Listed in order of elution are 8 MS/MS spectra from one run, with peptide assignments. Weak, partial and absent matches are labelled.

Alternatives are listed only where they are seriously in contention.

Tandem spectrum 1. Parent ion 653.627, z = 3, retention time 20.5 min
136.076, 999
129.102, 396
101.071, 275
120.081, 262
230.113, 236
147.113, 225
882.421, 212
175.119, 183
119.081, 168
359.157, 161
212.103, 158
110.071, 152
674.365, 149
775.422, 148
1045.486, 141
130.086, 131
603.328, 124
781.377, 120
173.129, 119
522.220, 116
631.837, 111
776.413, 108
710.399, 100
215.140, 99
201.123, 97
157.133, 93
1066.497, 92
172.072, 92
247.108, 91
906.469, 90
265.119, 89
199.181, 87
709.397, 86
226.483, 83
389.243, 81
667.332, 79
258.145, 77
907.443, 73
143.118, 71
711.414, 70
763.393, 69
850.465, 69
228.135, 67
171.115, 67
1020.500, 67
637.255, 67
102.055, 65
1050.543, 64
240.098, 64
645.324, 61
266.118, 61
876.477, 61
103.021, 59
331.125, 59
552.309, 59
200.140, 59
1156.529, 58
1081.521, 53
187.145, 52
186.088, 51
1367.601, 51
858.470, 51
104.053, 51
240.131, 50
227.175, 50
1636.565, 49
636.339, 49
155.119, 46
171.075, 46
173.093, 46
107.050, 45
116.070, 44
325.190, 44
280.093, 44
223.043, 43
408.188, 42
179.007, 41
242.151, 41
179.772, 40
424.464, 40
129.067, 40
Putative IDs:
- TQEYYTQYTNDYLEK (99%)
Calculated monoisotopic mass: 1957.8582 Da; Bonds covered: 10 of 14; Protein: Cell division control protein 53 (CDC53, Q12018)
Peak annotations: immonium Q at 101.071, immonium E at 102.055, y1-H2O at 129.102, y1-NH3 at 130.086, immonium Y at 136.076, y1 at 147.113, b2-H2O at 212.103, b2 at 230.113, y2-H2O at 258.145, int. TND at 331.125, b3 at 359.157, y3 at 389.243, b4 at 522.220, y4 at 552.309, y5 at 667.332, y6 at 781.377, y7 at 882.421, y8 at 1045.486, y9-NH3 at 1156.529

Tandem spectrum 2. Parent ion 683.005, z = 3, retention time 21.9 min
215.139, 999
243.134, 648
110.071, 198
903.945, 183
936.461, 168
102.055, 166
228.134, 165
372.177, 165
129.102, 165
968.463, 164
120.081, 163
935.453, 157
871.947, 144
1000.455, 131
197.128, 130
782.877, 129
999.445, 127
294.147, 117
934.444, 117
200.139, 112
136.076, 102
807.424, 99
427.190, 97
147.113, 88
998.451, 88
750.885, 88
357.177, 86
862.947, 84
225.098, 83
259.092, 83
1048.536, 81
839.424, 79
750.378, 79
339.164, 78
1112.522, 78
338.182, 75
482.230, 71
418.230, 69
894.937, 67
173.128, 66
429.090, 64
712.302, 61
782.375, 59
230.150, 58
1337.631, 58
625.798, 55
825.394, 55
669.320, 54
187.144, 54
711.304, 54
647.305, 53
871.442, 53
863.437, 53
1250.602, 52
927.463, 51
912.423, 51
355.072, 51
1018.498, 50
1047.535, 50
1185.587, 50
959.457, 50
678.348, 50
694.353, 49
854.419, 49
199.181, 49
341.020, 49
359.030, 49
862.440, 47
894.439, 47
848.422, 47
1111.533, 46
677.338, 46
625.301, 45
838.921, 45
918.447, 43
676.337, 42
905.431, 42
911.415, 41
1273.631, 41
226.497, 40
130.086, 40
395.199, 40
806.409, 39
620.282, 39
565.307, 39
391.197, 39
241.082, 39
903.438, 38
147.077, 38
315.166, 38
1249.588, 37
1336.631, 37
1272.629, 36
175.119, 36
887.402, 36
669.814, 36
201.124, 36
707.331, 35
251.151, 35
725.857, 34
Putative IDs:
- LEEINLSHLSSLNDSTM[Oxidation]K (99%)
Calculated monoisotopic mass: 2045.9939 Da; Bonds covered: 10 of 17; Protein: Protein DIA2 (DIA2, Q08496)
Peak annotations: immonium E at 102.055, immonium H at 110.071, y1-H2O at 129.102, y1-NH3 at 130.086, y1 at 147.113, a2 at 215.139, y2-CH4SO at 230.150, b2 at 243.134, y2 at 294.147, int. NLS at 315.166, int. LSH at 338.182, int. EIN-H2O at 339.164, int. EIN at 357.177, b3 at 372.177, y3 at 395.199, y4-CH4SO at 418.230, y4 at 482.230, y6-CH4SO at 647.305, precursor-NH3^3+ at 677.338, y6 at 711.304, y16-NH3^2+ at 894.439, y16-NH3^2+ iso1 at 894.937, y8 at 911.415, y9-CH4SO at 934.444, b8 at 936.461, y9 at 998.451, y10-CH4SO at 1047.535, y10 at 1111.533

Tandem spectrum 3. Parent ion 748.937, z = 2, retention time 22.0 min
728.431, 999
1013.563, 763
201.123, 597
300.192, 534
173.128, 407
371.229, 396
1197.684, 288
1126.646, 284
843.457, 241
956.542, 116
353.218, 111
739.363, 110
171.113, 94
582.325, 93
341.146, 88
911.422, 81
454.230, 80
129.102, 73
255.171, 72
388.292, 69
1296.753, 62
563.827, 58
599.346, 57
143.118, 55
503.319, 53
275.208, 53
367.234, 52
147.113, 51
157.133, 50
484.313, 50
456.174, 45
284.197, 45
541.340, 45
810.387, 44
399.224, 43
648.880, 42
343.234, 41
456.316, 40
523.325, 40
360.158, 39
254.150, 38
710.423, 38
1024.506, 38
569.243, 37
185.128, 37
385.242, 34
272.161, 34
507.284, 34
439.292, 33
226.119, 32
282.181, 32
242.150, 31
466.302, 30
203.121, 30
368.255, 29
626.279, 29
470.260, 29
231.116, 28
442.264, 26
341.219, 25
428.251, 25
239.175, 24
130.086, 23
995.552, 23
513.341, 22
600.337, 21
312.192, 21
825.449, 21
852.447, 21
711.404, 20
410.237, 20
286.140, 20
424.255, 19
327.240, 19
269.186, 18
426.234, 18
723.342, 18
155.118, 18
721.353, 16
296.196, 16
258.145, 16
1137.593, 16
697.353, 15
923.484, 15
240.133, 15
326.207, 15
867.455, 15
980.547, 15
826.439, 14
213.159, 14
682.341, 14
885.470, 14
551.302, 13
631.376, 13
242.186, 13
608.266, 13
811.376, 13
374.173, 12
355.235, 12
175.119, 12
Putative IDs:
- SLVALGIDPQDLKK (99%)
Calculated monoisotopic mass: 1495.8610 Da; Bonds covered: 12 of 13; Protein: Cell division control protein 53 (CDC53, Q12018)
Peak annotations: y1-H2O at 129.102, y1-NH3 at 130.086, int. VA-CO at 143.118, y1 at 147.113, int. AL-CO at 157.133, int. VA at 171.113, a2 at 173.128, int. AL at 185.128, b2 at 201.123, int. LV at 213.159, int. PQ at 226.119, int. ALG at 242.150, int. LK at 242.186, y2 at 275.208, b3-H2O at 282.181, int. LVA at 284.197, int. GID at 286.140, b3 at 300.192, int. DPQ at 341.146, int. VALG at 341.219, a4 at 343.234, b4-H2O at 353.218, int. ALGI at 355.235, b4 at 371.229, y3 at 388.292, int. LGID at 399.224, int. IDPQ at 454.230, int. DPQD at 456.174, a5 at 456.316, b5-H2O at 466.302, y8-NH3^2+ at 470.260, b5 at 484.313, y4 at 503.319, y9^2+ at 507.284, a6 at 513.341, b6-H2O at 523.325, b6 at 541.340, y10^2+ at 563.827, int. PQDLK at 582.325, y11^2+ at 599.346, y5 at 631.376, y12^2+ at 648.880, y6-H2O at 710.423, y6-NH3 at 711.404, y6 at 728.431, y7-H2O at 825.449, y7 at 843.457, y8 at 956.542, y9-H2O at 995.552, y9 at 1013.563, y10 at 1126.646, y11 at 1197.684, y12 at 1296.753
Apparently also in the isolation window: VMELITSGDVYNR (2+), giving y1 at 175.119, b2 at 231.116, b3 at 360.158, y6 at 723.342, y8 at 911.422, y9 at 1024.506, y10 at 1137.593

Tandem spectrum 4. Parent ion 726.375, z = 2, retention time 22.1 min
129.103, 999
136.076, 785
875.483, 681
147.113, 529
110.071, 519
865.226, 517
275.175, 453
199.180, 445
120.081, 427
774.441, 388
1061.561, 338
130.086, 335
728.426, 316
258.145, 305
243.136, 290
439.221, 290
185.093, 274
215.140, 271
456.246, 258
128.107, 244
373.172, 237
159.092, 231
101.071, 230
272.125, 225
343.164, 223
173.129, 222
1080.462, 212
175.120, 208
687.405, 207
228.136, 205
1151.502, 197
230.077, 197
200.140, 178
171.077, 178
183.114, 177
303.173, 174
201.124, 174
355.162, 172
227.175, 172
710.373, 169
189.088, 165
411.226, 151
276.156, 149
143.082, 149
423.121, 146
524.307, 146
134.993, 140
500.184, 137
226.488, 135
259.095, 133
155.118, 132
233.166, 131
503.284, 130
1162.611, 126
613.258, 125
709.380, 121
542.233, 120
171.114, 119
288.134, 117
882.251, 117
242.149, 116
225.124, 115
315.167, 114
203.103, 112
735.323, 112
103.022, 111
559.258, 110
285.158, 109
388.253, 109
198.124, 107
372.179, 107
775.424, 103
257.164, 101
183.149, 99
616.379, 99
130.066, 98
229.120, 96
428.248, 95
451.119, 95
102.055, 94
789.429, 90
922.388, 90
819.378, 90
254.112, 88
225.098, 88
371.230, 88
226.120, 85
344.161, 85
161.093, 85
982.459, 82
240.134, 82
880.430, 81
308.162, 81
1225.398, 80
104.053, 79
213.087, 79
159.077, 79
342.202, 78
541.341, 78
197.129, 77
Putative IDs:
- STTTWTSALDLQK (99%)
Calculated monoisotopic mass: 1450.7304 Da; Bonds covered: 10 of 12; Protein: DNA repair and recombination protein RDH54 (RDH54, P38086)
Peak annotations: immonium Q at 101.071, y1-H2O at 129.103, y1-NH3 at 130.086, y1 at 147.113, immonium W at 159.092, a2 at 161.093, b2-H2O at 171.077, b2 at 189.088, y2-H2O at 257.164, y2-NH3 at 258.145, b3-H2O at 272.125, y2 at 275.175, int. LDL at 342.202, y3-NH3 at 371.230, b4-H2O at 373.172, y3 at 388.253, y4 at 503.284, b5-H2O at 559.258, y6 at 687.405, y7 at 774.441, y8 at 875.483, y9 at 1061.561, y10 at 1162.611

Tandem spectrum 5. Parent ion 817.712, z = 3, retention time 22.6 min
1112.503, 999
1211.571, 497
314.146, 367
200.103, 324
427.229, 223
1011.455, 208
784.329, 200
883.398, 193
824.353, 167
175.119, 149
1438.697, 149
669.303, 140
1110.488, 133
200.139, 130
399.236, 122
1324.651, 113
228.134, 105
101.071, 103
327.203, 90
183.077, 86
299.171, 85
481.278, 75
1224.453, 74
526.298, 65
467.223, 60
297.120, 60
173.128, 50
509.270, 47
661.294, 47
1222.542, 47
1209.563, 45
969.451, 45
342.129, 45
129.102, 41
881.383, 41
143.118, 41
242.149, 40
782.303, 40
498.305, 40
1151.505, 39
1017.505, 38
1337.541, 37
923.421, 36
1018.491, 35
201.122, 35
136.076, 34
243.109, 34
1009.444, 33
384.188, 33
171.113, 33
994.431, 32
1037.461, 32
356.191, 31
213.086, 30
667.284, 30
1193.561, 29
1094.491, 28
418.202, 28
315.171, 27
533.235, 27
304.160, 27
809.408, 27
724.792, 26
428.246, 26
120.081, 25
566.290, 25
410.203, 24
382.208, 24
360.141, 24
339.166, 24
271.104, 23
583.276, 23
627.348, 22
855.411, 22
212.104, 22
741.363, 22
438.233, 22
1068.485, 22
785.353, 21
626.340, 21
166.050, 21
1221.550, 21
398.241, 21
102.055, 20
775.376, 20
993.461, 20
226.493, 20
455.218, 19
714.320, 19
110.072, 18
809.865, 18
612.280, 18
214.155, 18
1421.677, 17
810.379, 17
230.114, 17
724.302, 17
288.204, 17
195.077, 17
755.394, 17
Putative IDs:
- ETELQMAANLQANNVYQDNER (99%)
Calculated monoisotopic mass: 2450.1132 Da; Bonds covered: 11 of 20; Protein: DNA replication licensing factor MCM6 (MCM6, P53091)
Peak annotations: immonium Q at 101.071, a1 at 102.055, immonium Y at 136.076, y1 at 175.119, b2-H2O at 213.086, y2 at 304.160, b3-H2O at 342.129, b3 at 360.141, y3 at 418.202, b4-H2O at 455.218, y4 at 533.235, b5-H2O at 583.276, y5 at 661.294, y11-NH3^2+ at 667.284, b6-H2O at 714.320, b7-H2O at 785.353, y6 at 824.353, y7 at 923.421, y8 at 1037.461, y9 at 1151.505, b11-H2O at 1211.571, y10 at 1222.542

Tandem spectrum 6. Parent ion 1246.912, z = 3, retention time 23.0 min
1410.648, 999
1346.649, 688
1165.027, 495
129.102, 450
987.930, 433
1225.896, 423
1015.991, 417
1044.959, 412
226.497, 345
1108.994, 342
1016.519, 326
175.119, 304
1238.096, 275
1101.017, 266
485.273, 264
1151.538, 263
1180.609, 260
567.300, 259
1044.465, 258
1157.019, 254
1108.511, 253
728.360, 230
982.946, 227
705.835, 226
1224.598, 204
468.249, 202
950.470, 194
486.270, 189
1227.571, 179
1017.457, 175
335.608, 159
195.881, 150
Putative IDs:
- KNEIGADTEAEEGEEDKEIQIPVSM[Oxidation]AAEEEYLR (60%)
- another sequence or form (40%)
Peak annotations: y1 at 175.119, b4-NH3 at 468.249, b4 at 485.273, y12^2+ at 705.835, b7 at 728.360, b18^2+ at 987.930, b19^2+ at 1044.465, b19^2+ iso1 at 1044.959, b20^2+ at 1108.511, b21^2+ at 1165.027, y12 at 1410.648

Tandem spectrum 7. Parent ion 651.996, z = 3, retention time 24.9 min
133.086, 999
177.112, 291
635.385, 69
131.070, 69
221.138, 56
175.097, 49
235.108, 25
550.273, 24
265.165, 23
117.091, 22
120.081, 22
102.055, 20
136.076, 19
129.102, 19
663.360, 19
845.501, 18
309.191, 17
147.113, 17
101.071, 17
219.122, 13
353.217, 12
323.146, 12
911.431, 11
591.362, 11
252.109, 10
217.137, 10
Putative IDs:
- NHALNLEDDSPMILMIK (90%)
Calculated monoisotopic mass: 1952.9700 Da; Bonds covered: 6 of 16; Protein: mRNA-binding protein PUF3 (PUF3, Q07807)
Peak annotations: immonium E at 102.055, y1-H2O at 129.102, y1 at 147.113, b2 at 252.109, b3 at 323.146, b5 at 550.273, b6 at 663.360, y7 at 845.501

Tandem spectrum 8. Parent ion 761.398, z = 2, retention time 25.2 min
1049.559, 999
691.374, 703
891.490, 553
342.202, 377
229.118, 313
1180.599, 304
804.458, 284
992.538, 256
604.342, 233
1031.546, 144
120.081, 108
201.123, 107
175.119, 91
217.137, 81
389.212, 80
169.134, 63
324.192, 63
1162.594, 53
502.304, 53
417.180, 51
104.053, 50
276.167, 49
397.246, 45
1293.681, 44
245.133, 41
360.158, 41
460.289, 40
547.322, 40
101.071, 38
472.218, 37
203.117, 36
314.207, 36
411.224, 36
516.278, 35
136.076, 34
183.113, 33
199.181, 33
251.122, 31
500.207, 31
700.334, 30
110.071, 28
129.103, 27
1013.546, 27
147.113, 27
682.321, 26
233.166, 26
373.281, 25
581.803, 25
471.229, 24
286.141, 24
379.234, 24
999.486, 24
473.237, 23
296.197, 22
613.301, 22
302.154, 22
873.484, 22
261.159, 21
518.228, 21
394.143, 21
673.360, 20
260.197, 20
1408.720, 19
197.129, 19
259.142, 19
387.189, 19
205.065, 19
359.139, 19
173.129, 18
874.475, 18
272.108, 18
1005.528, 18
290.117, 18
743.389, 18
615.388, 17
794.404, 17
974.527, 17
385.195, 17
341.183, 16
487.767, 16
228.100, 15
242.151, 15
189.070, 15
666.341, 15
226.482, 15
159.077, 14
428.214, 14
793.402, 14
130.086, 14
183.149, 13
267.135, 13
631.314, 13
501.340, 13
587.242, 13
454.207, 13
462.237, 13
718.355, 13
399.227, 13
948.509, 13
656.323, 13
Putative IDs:
- LDLMGTSISGSALTR (99%)
Calculated monoisotopic mass: 1520.7868 Da; Bonds covered: 13 of 14; Protein: Protein DIA2 (DIA2, Q08496)
Peak annotations: immonium M at 104.053, int. GT at 159.077, y1 at 175.119, int. MG at 189.070, a2 at 201.123, int. LM-CO at 217.137, b2 at 229.118, int. LM at 245.133, y2-NH3 at 259.142, int. MGT-H2O at 272.108, y2 at 276.167, int. MGT at 290.117, int. LMG at 302.154, a3 at 314.207, b3-H2O at 324.192, b3 at 342.202, int. DLM at 360.158, int. DLMG at 417.180, y4 at 460.289, y10-H2O^2+ at 487.767, y11-H2O^2+ at 516.278, y5 at 547.322, y12-H2O^2+ at 581.803, y6 at 604.342, b6-H2O at 613.301, b6 at 631.314, y7-H2O at 673.360, y7 at 691.374, b7-H2O at 700.334, y8 at 804.458, y9-H2O at 873.484, y9 at 891.490, y10-H2O at 974.527, y10 at 992.538, y11-H2O at 1031.546, y11 at 1049.559, y12-H2O at 1162.594, y12 at 1180.599, y13 at 1293.681, y14 at 1408.720

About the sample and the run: The analysed material came from Saccharomyces cerevisiae. Digestion was done with trypsin. Note that the instrument was Orbitrap Exploris 480.